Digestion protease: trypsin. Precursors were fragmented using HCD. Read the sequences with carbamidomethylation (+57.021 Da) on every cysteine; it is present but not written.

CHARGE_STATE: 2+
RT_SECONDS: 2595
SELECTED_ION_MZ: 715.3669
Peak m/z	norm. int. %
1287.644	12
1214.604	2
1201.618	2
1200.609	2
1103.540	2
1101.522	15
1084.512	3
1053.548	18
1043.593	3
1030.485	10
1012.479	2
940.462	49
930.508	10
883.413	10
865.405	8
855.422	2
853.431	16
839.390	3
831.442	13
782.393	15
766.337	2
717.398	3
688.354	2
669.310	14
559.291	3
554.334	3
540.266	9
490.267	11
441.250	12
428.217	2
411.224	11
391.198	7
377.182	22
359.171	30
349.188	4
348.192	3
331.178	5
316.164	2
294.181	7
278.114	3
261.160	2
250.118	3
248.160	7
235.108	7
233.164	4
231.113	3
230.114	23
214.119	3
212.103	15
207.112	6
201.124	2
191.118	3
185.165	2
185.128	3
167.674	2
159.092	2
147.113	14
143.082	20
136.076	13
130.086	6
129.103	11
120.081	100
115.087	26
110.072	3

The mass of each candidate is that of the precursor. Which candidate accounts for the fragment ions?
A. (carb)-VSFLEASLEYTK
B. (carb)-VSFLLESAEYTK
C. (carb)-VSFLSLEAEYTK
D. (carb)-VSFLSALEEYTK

D.

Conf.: confident, 99%
Identified fragments:
147.113 y1+
248.160 y2+
411.224 y3+
540.266 y4+
669.310 y5+
782.393 y6+
853.431 y7+
940.462 y8+
1053.548 y9+
1200.609 y10+
1287.644 y11+
143.082 b1+
230.114 b2+
377.182 b3+
490.267 b4+
129.103 y1-H2O+
130.086 y1-NH3+
212.103 b2-H2O+
359.171 b3-H2O+
559.291 b5-H2O+
115.087 a1+
349.188 a3+
185.128 internal AL
201.124 internal LS
207.112 internal SF-CO
233.164 internal FL-CO
235.108 internal SF
261.160 internal FL
348.192 internal SFL
120.081 imm(F)
136.076 imm(Y)
1201.618 y10+ 13C